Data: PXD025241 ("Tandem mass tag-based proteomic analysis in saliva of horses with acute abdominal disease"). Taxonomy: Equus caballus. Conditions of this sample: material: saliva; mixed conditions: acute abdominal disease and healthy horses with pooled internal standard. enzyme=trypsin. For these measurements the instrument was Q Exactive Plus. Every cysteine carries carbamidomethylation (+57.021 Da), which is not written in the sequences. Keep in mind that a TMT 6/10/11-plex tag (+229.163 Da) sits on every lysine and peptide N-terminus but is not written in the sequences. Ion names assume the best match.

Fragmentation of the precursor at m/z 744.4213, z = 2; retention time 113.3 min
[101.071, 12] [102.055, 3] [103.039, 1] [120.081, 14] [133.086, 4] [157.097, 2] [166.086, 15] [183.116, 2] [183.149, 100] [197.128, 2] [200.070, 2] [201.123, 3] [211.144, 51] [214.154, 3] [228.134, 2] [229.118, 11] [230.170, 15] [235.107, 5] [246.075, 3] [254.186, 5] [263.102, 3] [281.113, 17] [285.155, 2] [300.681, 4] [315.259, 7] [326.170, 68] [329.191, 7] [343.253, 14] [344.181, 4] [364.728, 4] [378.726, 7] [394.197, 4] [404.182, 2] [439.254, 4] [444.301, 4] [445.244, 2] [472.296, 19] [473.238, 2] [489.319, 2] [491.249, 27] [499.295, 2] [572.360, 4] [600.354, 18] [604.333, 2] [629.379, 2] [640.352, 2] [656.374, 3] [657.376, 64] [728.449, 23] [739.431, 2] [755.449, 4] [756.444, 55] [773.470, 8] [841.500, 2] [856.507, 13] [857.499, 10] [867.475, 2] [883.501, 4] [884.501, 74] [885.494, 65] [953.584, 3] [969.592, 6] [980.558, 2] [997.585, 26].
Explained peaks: 166.086 y1, 281.113 y2, 394.197 y3, 491.249 y4, 604.333 y5, 343.253 b1, 472.296 b2, 600.354 b3, 657.376 b4, 756.444 b5, 884.501 b6, 997.585 b7, 263.102 y2-H2O, 473.238 y4-H2O, 640.352 b4-NH3, 867.475 b6-NH3, 980.558 b7-NH3, 315.259 a1, 444.301 a2, 572.360 a3, 629.379 a4, 728.449 a5, 856.507 a6, 969.592 a7, 157.097 int. GV, 183.149 int. LP-CO, 201.123 int. LD-CO, 211.144 int. LP, 228.134 int. VQ, 229.118 int. LD, 285.155 int. QGV, 326.170 int. PLD, 439.254 int. LPLD, 101.071 imm. Q, 102.055 imm. E, 120.081 imm. F, 230.170 intact tag
Peptide matches:
- LEQGVQLPLDF (prob. 99%)
Elemental formula: C66[13C]4H111N14[15N]O20
Theoretical neutral mass: 1486.8234 Da
Mass error: +3.1 ppm
Intensity explained: 81%
Cleavages seen: 10 of 10
Source protein: BPI fold containing family A member 2 (BPIFA2, F7DU87)
Stretches of unproven order: none